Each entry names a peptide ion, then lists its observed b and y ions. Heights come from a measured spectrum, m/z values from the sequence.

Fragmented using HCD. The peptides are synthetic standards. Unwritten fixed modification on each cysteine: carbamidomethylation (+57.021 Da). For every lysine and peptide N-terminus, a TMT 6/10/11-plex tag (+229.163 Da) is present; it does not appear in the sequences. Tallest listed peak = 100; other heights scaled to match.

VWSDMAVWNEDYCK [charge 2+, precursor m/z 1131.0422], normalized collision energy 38
  [329.2386, 91] "b1"
  [376.2757, 37] "y1"
  [515.3179, 28] "b2"
  [536.3064, 39] "y2"
  [602.3500, 16] "b3"
  [699.3697, 77] "y3"
  [717.3769, 100] "b4"
  [814.3967, 20] "y4"
  [848.4174, 43] "b5"
  [919.4545, 67] "b6"
  [943.4393, 13] "y5"
  [1018.5229, 34] "b7"
  [1057.4822, 20] "y6"
  [1204.6022, 5] "b8"
  [1243.5615, 23] "y7"
  [1318.6451, 4] "b9"
  [1342.6299, 7] "y8"
  [1413.6670, 5] "y9"
  [1544.7075, 5] "y10"
  [1562.7147, 3] "b11"
  [1746.7665, 2] "y12"

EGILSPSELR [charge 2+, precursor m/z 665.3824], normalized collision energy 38
  [175.1190, 63] "y1"
  [288.2030, 100] "y2"
  [359.2128, 31] "b1"
  [416.2343, 28] "b2"
  [417.2456, 4] "y3"
  [529.3184, 53] "b3"
  [601.3304, 19] "y5"
  [642.4024, 54] "b4"
  [688.3624, 19] "y6"
  [729.4344, 70] "b5"
  [801.4465, 24] "y7"
  [913.5192, 14] "b7"
  [914.5306, 9] "y8"
  [971.5520, 39] "y9"
  [1042.5618, 36] "b8"
  [1155.6459, 14] "b9"

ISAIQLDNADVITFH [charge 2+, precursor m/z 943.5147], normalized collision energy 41
  [156.0768, 100] "y1"
  [303.1452, 20] "y2"
  [343.2543, 18] "b1"
  [404.1928, 9] "y3"
  [430.2863, 20] "b2"
  [501.3234, 57] "b3"
  [517.2769, 2] "y4"
  [614.4075, 54] "b4"
  [616.3453, 1] "y5"
  [742.4661, 52] "b5"
  [855.5501, 12] "b6"
  [970.5771, 20] "b7"
  [1084.6200, 5] "b8"
  [1155.6571, 3] "b9"
  [1270.6841, 16] "b10"
  [1369.7524, 2] "b11"

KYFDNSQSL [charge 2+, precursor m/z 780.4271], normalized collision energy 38
  [132.1019, 7] "y1"
  [219.1339, 10] "y2"
  [347.1925, 1] "y3"
  [506.7970, 100] "b4++"
  [563.8185, 37] "b5++"
  [587.4281, 15] "b1"
  [607.3345, 39] "b6++"
  [671.3638, 38] "b7++"
  [714.8798, 12] "b8++"
  [750.4915, 4] "b2"
  [897.5599, 3] "b3"
  [1012.5868, 11] "b4"
  [1126.6298, 9] "b5"
  [1213.6617, 6] "b6"
  [1341.7203, 1] "b7"

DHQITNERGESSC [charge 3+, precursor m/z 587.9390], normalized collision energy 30
  [179.0485, 55] "y1"
  [241.6317, 5] "b2++"
  [266.0805, 17] "y2"
  [305.6609, 100] "b3++"
  [345.1971, 6] "b1"
  [353.1125, 4] "y3"
  [362.2030, 25] "b4++"
  [412.7268, 9] "b5++"
  [469.7483, 3] "b6++"
  [482.2561, 34] "b2"
  [520.2091, 2] "y9++"
  [534.2696, 3] "b7++"
  [610.3146, 19] "b3"
  [612.3201, 5] "b8++"
  [640.7804, 1] "y11++"
  [695.2777, 3] "y6"
  [705.3522, 20] "b10++"
  [723.3987, 4] "b4"
  [748.8682, 23] "b11++"
  [792.3842, 41] "b12++"
  [824.3203, 4] "y7"
  [938.3632, 15] "y8"
  [1039.4109, 38] "y9"
  [1152.4950, 9] "y10"

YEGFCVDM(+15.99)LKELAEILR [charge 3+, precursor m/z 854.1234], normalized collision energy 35
  [175.1190, 100] "y1"
  [288.2030, 8] "y2"
  [393.2336, 35] "b1"
  [401.2871, 33] "y3"
  [522.2761, 46] "b2"
  [530.3297, 8] "y4"
  [579.2976, 21] "b3"
  [600.8793, 17] "y8++"
  [601.3668, 25] "y5"
  [657.4213, 23] "y9++"
  [714.4509, 35] "y6"
  [726.3660, 38] "b4"
  [730.9390, 35] "y10++"
  [788.4525, 6] "y11++"
  [837.9867, 4] "y12++"
  [843.4935, 25] "y7"
  [859.4384, 8] "b10++"
  [923.9596, 10] "b11++"
  [980.5016, 8] "b12++"
  [985.4651, 17] "b6"
  [1016.0202, 8] "b13++"
  [1020.0470, 6] "y15++"
  [1080.5415, 21] "b14++"
  [1084.5682, 8] "y16++"
  [1100.4921, 100] "b7"
  [1137.0835, 8] "b15++"
  [1193.6256, 19] "b16++"
  [1200.7513, 12] "y8"
  [1247.5275, 6] "b8"

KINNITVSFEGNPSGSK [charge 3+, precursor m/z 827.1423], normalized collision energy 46
  [294.2177, 9] "b1++"
  [350.7597, 8] "b2++"
  [352.7107, 2] "y5++"
  [376.2757, 26] "y1"
  [407.7812, 41] "b3++"
  [463.3078, 14] "y2"
  [464.8026, 100] "b4++"
  [520.3292, 30] "y3"
  [521.3447, 37] "b5++"
  [571.8685, 30] "b6++"
  [587.4281, 26] "b1"
  [607.3613, 34] "y4"
  [621.4027, 5] "b7++"
  [664.9188, 4] "b8++"
  [700.5121, 5] "b2"
  [704.4140, 39] "y5"
  [814.5551, 8] "b3"
  [875.4784, 5] "y7"
  [928.5980, 21] "b4"
  [1041.6821, 4] "b5"
  [1142.7297, 3] "b6"

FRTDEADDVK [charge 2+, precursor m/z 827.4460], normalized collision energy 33
  [376.2757, 39] "y1"
  [475.3441, 100] "y2"
  [533.3397, 5] "b2"
  [590.2776, 10] "b8++"
  [590.3711, 45] "y3"
  [749.4144, 52] "b4"
  [776.4351, 15] "y5"
  [878.4570, 14] "b5"
  [905.4777, 31] "y6"
  [1020.5047, 4] "y7"
  [1064.5210, 53] "b7"
  [1121.5524, 13] "y8"
  [1179.5480, 88] "b8"

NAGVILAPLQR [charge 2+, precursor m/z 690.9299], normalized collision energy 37
  [175.1190, 75] "y1"
  [303.1775, 9] "y2"
  [344.2131, 57] "b1"
  [415.2502, 31] "b2"
  [472.2717, 41] "b3"
  [513.3143, 34] "y4"
  [571.3401, 81] "b4"
  [584.3515, 28] "y5"
  [684.4242, 100] "b5"
  [697.4355, 29] "y6"
  [797.5082, 74] "b6"
  [810.5196, 35] "y7"
  [868.5453, 87] "b7"
  [909.5880, 11] "y8"
  [966.6095, 49] "y9"
  [1037.6466, 40] "y10"
  [1078.6823, 7] "b9"

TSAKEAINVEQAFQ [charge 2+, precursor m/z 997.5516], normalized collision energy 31
  [147.0764, 25] "y1"
  [294.1448, 31] "y2"
  [331.2179, 7] "b1"
  [365.1819, 5] "y3"
  [418.2499, 4] "b2"
  [489.2870, 4] "b3"
  [493.2405, 6] "y4"
  [580.3580, 19] "b7++"
  [622.2831, 2] "y5"
  [637.3795, 53] "b8++"
  [686.9136, 42] "b9++"
  [751.4349, 66] "b10++"
  [815.4642, 100] "b11++"
  [835.3945, 1] "y7"
  [846.5449, 5] "b4"
  [850.9828, 95] "b12++"
  [924.5170, 22] "b13++"
  [975.5875, 8] "b5"
  [1046.6246, 8] "b6"
  [1159.7087, 11] "b7"
  [1273.7516, 9] "b8"
  [1372.8201, 6] "b9"
  [1501.8627, 6] "b10"
  [1629.9213, 2] "b11"

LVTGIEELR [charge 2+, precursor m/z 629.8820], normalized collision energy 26
  [175.1190, 24] "y1"
  [288.2030, 100] "y2"
  [343.2543, 34] "b1"
  [417.2456, 16] "y3"
  [442.3227, 19] "b2"
  [543.3704, 8] "b3"
  [600.3918, 5] "b4"
  [713.4759, 14] "b5"
  [716.3937, 10] "y6"
  [817.4414, 22] "y7"
  [842.5185, 28] "b6"
  [916.5098, 25] "y8"
  [971.5611, 100] "b7"
  [1084.6451, 17] "b8"

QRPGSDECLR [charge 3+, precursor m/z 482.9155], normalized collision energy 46
  [175.1190, 86] "y1"
  [257.6686, 6] "b2++"
  [288.2030, 14] "y2"
  [358.2288, 48] "b1"
  [435.7352, 100] "b6++"
  [448.2337, 17] "y3"
  [500.2565, 22] "b7++"
  [577.2762, 45] "y4"
  [692.3032, 14] "y5"
  [779.3352, 12] "y6"
  [836.3567, 23] "y7"
  [870.4631, 5] "b6"
  [933.4095, 37] "y8"

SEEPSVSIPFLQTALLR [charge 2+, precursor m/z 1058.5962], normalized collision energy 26
  [175.1190, 16] "y1"
  [288.2030, 2] "y2"
  [317.2022, 12] "b1"
  [401.2871, 2] "y3"
  [446.2448, 32] "b2"
  [573.3719, 5] "y5"
  [575.2874, 100] "b3"
  [672.3402, 5] "b4"
  [701.4304, 5] "y6"
  [759.3722, 11] "b5"
  [771.4561, 3] "y14++"
  [858.4406, 24] "b6"
  [945.4727, 24] "b7"
  [961.5829, 2] "y8"
  [1171.7197, 10] "y10"
  [1258.7518, 30] "y11"
  [1302.6779, 4] "b10"
  [1357.8202, 7] "y12"
  [1415.7620, 5] "b11"
  [1444.8522, 6] "y13"
  [1541.9050, 80] "y14"
  [1543.8206, 3] "b12"
  [1644.8682, 1] "b13"
  [1670.9476, 13] "y15"
  [1715.9053, 2] "b14"
  [1799.9902, 6] "y16"
  [1828.9894, 2] "b15"
  [1942.0735, 5] "b16"

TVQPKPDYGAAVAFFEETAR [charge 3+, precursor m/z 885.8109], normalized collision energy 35
  [175.1190, 21] "y1"
  [246.1561, 4] "y2"
  [331.2179, 26] "b1"
  [347.2037, 14] "y3"
  [430.2863, 27] "b2"
  [476.2463, 13] "y4"
  [506.8314, 44] "b5++"
  [558.3448, 41] "b3"
  [605.2889, 2] "y5"
  [612.8713, 100] "b7++"
  [655.3976, 3] "b4"
  [694.4030, 6] "b8++"
  [722.9136, 11] "b9++"
  [752.3574, 8] "y6"
  [758.4322, 19] "b10++"
  [793.9507, 30] "b11++"
  [843.4850, 22] "b12++"
  [879.0035, 24] "b13++"
  [899.4258, 11] "y7"
  [952.5377, 12] "b14++"
  [970.4629, 20] "y8"
  [1001.0176, 4] "y16++"
  [1012.6555, 5] "b5"
  [1026.0719, 4] "b15++"
  [1049.5439, 27] "y17++"
  [1069.5312, 12] "y9"
  [1090.5933, 5] "b16++"
  [1140.5684, 14] "y10"
  [1155.1145, 4] "b17++"
  [1211.6055, 6] "y11"
  [1268.6270, 16] "y12"
  [1431.6903, 55] "y13"
  [1546.7173, 3] "y14"
  [1643.7700, 44] "y15"